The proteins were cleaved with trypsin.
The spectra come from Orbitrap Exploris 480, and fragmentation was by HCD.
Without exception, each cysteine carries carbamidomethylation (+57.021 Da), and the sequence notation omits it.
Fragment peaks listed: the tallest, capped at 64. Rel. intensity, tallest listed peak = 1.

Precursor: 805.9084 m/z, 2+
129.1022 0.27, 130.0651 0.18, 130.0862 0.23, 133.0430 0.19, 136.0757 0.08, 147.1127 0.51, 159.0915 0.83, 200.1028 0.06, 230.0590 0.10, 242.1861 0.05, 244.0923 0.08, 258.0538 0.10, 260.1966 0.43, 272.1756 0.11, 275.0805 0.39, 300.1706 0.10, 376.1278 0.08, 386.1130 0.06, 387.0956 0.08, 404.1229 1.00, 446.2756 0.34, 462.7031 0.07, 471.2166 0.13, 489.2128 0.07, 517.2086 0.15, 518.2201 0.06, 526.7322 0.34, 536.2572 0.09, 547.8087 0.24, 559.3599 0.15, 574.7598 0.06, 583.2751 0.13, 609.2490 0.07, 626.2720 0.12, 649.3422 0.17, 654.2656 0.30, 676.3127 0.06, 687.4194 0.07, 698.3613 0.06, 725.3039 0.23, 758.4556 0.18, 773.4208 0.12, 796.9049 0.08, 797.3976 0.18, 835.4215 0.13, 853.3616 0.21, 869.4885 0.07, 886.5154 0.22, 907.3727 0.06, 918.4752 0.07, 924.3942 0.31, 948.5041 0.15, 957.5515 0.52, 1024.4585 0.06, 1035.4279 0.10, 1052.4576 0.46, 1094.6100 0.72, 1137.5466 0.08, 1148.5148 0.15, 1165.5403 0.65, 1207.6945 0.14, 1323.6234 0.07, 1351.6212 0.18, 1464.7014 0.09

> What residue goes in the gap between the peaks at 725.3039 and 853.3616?
The difference is 128.0577, which corresponds to glutamine (Q), residue mass 128.0586.

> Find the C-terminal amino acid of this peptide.
K = lysine.

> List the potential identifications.
CNEIHAQAQLWLK
Match confidence: firm
Other possibilities: none found

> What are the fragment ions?
y1-H2O = 129.1022, y1-NH3 = 130.0862, a1 = 133.0430, y1 = 147.1127, immonium W = 159.0915, AQ internal = 200.1028, y2-H2O = 242.1861, NE internal = 244.0923, b2-NH3 = 258.0538, y2 = 260.1966, LW-CO internal = 272.1756, b2 = 275.0805, LW internal = 300.1706, a3 = 376.1278, b3-H2O = 386.1130, b3-NH3 = 387.0956, b3 = 404.1229, y3 = 446.2756, b8++ = 462.7031, a4 = 489.2128, b4 = 517.2086, b9-NH3++ = 518.2201, b9++ = 526.7322, y9++ = 547.8087, y4 = 559.3599, b10-NH3++ = 574.7598, b10++ = 583.2751, a5 = 626.2720, b5 = 654.2656, b11++ = 676.3127, y5 = 687.4194, b6 = 725.3039, y6 = 758.4556, precursor-H2O++ = 796.9049, precursor-NH3++ = 797.3976, b7 = 853.3616, y7-NH3 = 869.4885, y7 = 886.5154, b8-NH3 = 907.3727, b8 = 924.3942, y8 = 957.5515, a9 = 1024.4585, b9-NH3 = 1035.4279, b9 = 1052.4576, y9 = 1094.6100, a10 = 1137.5466, b10-NH3 = 1148.5148, b10 = 1165.5403, y10 = 1207.6945, a11 = 1323.6234, b11 = 1351.6212, b12 = 1464.7014

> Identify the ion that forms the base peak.
That's b3 at m/z 404.1229, in other words the first 3 residues (CNE), charge 1+.